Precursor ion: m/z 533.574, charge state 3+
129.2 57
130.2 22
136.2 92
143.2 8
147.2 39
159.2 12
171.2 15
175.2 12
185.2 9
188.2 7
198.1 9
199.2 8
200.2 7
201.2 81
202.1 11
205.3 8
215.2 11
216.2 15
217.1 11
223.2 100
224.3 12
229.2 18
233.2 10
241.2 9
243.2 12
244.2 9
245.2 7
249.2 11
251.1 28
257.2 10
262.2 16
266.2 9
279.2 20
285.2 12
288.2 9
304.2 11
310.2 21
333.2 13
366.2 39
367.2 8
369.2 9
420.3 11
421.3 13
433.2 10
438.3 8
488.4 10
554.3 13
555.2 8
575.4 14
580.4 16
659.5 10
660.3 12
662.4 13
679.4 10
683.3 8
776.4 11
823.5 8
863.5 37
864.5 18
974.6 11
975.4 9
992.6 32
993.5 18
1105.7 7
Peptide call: GASYDIESNSHQYK
Estimated confidence: 99%
Modified residues: none; Monoisotopic mass: 1597.7009 Da; Share of listed intensity explained: 38%; Bonds covered: 11 of 13; Neutral mass: 1597.700 Da; Cleavage: one end was not made by the enzyme; Residues the ladder does not order: G1-A2, Y4-D5
Ion assignments: 129.2 b2, 136.2 immonium Y, 147.2 y1, 188.2 a3, 198.1 b3-18, 216.2 b3, 288.2 y4^2+, 310.2 y2, 421.3 y3-17, 438.3 y3, 575.4 y4, 662.4 y5, 683.3 y11-18^2+, 776.4 y6, 823.5 b8, 863.5 y7, 864.5 y7 M+1, 992.6 y8, 993.5 y8 M+1, 1105.7 y9

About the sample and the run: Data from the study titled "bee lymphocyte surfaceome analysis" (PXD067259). Sample origin: Apis mellifera. Sample conditions: material: hemocytes; extract: cell-surface tryptic shaving peptides. Cleaved with trypsin. Which instrument and fragmentation? Orbitrap Exploris 240 and HCD. Fragment m/z values are accurate only to about 0.5.